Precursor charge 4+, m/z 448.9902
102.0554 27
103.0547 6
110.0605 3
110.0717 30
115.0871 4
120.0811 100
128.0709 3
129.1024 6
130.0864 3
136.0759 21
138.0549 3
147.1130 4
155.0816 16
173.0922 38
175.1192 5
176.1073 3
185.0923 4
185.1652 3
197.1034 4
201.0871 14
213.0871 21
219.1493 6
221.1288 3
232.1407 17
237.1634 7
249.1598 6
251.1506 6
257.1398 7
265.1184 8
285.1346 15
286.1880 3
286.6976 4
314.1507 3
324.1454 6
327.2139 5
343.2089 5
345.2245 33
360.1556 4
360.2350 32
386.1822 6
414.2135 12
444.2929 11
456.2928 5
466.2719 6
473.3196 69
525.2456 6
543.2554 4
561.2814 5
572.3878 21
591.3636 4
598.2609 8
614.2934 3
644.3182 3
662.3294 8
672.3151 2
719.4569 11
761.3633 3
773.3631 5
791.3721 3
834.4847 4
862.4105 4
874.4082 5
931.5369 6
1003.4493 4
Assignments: 147.1130 (y1+) | 360.2350 (y3+) | 473.3196 (y4+) | 237.1634 (y4++) | 572.3878 (y5+) | 286.6976 (y5++) | 719.4569 (y6+) | 834.4847 (y7+) | 931.5369 (y8+) | 466.2719 (y8++) | 201.0871 (b2+) | 614.2934 (b5+) | 761.3633 (b6+) | 862.4105 (b7+) | 129.1024 (y1-H2O+) | 130.0864 (y1-NH3+) | 286.1880 (y2-NH3+) | 343.2089 (y3-NH3+) | 456.2928 (y4-NH3+) | 173.0922 (a2+) | 185.0923 (internal PD-CO) | 213.0871 (internal PD) | 251.1506 (internal IH) | 257.1398 (internal HF-CO) | 285.1346 (internal HF) | 327.2139 (internal LGR) | 360.1556 (internal PDF) | 386.1822 (internal HFT) | 414.2135 (internal YIH) | 543.2554 (internal EYIH) | 561.2814 (internal YIHF) | 102.0554 (imm E) | 110.0717 (imm H) | 120.0811 (imm F) | 136.0759 (imm Y)
Putative peptide: AEYIHFTPDFVLGRK - 0.99
Modified residues: none
Elemental formula: C85H125N21O22
Precursor mass error: +0.5 ppm
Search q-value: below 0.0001

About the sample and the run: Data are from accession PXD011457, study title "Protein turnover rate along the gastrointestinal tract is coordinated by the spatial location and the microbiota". The sample is from Mus musculus. The study measures protein turnover and expression of intestinal epithelial cell proteins in mice by in vivo stable isotope labelling over time. Five intestinal segments are compared, and germ-free mice are compared with conventionally raised mice. Sample details: fraction: SAX fraction pH 3. For digestion, trypsin was used. MS2 fragmentation method: HCD.